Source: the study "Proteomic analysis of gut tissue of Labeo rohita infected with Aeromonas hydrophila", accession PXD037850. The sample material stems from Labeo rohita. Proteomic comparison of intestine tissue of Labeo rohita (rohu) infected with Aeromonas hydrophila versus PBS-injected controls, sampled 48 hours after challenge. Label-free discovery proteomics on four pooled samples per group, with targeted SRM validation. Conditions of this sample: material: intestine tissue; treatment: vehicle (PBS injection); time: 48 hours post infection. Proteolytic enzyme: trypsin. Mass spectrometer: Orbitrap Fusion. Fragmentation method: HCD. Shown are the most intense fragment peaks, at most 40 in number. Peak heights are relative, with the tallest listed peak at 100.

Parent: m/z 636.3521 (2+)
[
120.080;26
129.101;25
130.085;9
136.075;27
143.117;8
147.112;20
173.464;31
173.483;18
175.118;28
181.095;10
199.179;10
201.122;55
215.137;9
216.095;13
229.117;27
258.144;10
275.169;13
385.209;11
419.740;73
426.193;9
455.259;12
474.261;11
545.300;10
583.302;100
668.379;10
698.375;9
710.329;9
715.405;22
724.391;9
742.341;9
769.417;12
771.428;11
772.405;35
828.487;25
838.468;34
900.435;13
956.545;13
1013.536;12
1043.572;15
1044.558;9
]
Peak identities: y1 147.112 | y2 275.169 | y6 715.405 | y7 828.487 | y8 956.545 | y9 1043.572 | b2 229.117 | y1-H2O 129.101 | y1-NH3 130.085 | y2-NH3 258.144 | y6-NH3 698.375 | b4-H2O 426.193 | a2 201.122
Possible peptides:
1) DLSQIQQAIQK (high, 99%)
Modified residues: none; Chemical formula: C54H94N16O19; Precursor mass error: +1.2 ppm; Backbone bonds with an ion: 6 of 10; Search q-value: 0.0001; Neutral mass: 1270.690 Da